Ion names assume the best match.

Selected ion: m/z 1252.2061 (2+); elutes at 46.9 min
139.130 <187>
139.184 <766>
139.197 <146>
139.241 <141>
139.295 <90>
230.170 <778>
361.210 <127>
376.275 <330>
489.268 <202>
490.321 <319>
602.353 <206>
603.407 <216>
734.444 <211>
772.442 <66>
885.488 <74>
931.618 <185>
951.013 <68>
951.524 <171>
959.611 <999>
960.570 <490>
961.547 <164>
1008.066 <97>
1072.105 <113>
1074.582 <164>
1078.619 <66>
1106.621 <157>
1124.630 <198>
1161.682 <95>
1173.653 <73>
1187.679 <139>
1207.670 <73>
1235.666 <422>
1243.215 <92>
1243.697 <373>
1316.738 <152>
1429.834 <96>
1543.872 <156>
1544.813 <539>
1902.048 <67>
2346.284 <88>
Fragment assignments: 376.275 y1, 490.321 y2, 603.407 y3, 734.444 y4, 1074.582 y7, 1187.679 y8, 1544.813 y11, 1902.048 y12, 951.524 y12++, 1008.066 y13++, 1072.105 y14++, 361.210 b1, 489.268 b2, 602.353 b3, 959.611 b4, 1316.738 b7, 1429.834 b8, 1543.872 b9, 772.442 b9++, 885.488 b11++, 951.013 b12++, 931.618 a4, 1243.215 precursor-H2O++, 1243.697 precursor-NH3++, 230.170 tag ion
ID: (+229.16)-MQLK(+229.16)PMEINPEMLNK(+229.16) (near certain)
Modified residues: a TMT 6/10/11-plex tag on the N-terminus, a TMT 6/10/11-plex tag on K4 and a TMT 6/10/11-plex tag on K15; Molecular formula: C102[13C]12H194N23[15N]3O29S3; Theoretical neutral mass: 2502.3981 Da; Bonds covered: 11 of 14; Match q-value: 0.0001; Protein: Ubiquitin carboxyl-terminal hydrolase isozyme L1 (Uchl1, Q00981); Residues: 1-15; Taxon: Rattus norvegicus; Order not fixed by the main ion series: P5-E7, P10-E11

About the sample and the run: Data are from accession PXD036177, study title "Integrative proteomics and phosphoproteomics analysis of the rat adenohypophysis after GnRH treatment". Material from Rattus norvegicus was analysed. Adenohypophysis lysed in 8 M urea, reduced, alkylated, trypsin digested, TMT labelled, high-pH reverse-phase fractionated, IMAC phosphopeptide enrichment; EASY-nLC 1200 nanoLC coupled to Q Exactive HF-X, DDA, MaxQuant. Conditions of this sample: material: adenohypophysis; multiplexed conditions: negative control and GnRH (gonadorelin) treated. Digest: trypsin. Peptides were fragmented with HCD.